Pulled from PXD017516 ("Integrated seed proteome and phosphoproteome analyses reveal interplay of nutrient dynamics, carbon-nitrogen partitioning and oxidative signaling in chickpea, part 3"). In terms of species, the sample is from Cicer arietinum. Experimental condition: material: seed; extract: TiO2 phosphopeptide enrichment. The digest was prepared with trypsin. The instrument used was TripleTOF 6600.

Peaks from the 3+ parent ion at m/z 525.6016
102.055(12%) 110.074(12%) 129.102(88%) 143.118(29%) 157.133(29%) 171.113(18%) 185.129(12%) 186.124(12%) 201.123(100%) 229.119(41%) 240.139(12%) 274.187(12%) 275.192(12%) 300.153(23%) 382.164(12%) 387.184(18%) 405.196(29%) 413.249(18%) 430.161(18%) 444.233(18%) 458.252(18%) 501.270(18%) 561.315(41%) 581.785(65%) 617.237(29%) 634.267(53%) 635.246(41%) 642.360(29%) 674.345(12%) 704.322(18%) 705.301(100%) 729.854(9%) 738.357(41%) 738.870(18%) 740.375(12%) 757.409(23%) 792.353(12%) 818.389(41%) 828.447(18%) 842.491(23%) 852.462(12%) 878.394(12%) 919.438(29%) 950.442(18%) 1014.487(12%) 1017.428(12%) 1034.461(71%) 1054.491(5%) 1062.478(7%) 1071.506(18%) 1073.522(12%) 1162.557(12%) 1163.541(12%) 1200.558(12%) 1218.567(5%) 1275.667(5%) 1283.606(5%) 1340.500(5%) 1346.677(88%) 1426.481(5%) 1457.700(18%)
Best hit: VEAIKDTLANDEEK
Confidence in the match: confident
Molecular formula: C66H111N17O27 | Monoisotopic mass: 1573.7835 Da | Precursor error: -0.4 ppm | Matched intensity: 63% | Bond coverage: 10 of 13 | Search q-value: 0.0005 | From protein: RuBisCO large subunit-binding protein subunit beta, chloroplastic (LOC101512130, A0A1S3DXB5) | Location: 473-486 | Species: Cicer arietinum | Residues the ladder does not order: N10-D11, E12-K14
Marked peaks:
405.196  y(3)+ +EEK
634.267  y(5)+ +ND
705.301  y(6)+ +A
818.389  y(7)+ +L
919.438  y(8)+ +T
1034.461  y(9)+ +D
1162.557  y(10)+ +K
581.785  y(10)++
1346.677  y(12)+ +AI
738.357  y(13)++ +E
229.119  b(2)+ +VE
300.153  b(3)+ +A
757.409  b(7)+
129.102  y(1)-H2O+
387.184  y(3)-H2O+
617.237  y(5)-NH3+
1017.428  y(9)-NH3+
1457.700  y(13)-H2O+
729.854  y(13)-NH3++
740.375  b(7)-NH3+
201.123  a(2)+
157.133  internal AI-CO
185.129  internal AI
102.055  E immonium